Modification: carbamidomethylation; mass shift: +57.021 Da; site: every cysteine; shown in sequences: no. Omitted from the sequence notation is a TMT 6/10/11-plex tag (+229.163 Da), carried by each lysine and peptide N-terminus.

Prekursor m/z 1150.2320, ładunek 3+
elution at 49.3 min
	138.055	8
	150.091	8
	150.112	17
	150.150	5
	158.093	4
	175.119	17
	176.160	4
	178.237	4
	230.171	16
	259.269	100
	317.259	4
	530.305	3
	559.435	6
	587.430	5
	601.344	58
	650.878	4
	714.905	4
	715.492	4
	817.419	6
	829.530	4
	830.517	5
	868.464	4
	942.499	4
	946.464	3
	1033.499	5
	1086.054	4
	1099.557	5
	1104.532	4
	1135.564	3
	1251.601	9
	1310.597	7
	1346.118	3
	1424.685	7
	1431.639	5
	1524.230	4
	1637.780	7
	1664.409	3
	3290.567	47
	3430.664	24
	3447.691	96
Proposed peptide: KQNQQSAGQQGQFGTEFASETDAQQVR, carrying a sodium ion in place of a proton (+21.982 Da) at an undetermined site, 0.90
Taxon: Bacillus subtilis | Measured neutral mass: 3447.674 Da
Fragment assignments:
m/z 158.09: y1-17
m/z 175.12: y1
m/z 230.17: tag ion
m/z 530.31: y4
m/z 559.44: a1
m/z 587.43: b1
m/z 601.34: y5
m/z 650.88: b8^2+
m/z 714.91: b9^2+
m/z 715.49: b2
m/z 817.42: y7
m/z 829.53: b3
m/z 946.46: y8
m/z 1033.50: y9
m/z 1099.56: b16^2+
m/z 1104.53: y10
m/z 1251.60: y11
m/z 1310.60: y24^2+
m/z 1424.69: b22^2+
m/z 1431.64: y26^2+
m/z 1524.23: b24^2+
m/z 1637.78: b26^2+

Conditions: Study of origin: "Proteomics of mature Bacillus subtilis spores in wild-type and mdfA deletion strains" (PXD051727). The sample was obtained from Bacillus subtilis PY79. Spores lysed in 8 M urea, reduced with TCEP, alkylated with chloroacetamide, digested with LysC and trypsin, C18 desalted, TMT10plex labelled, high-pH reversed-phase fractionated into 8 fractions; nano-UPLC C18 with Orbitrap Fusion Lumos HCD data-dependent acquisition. Sample details: strain: PY79; material: mature spores; extract: high pH reversed-phase peptide fraction; fraction: 3. Protease: trypsin.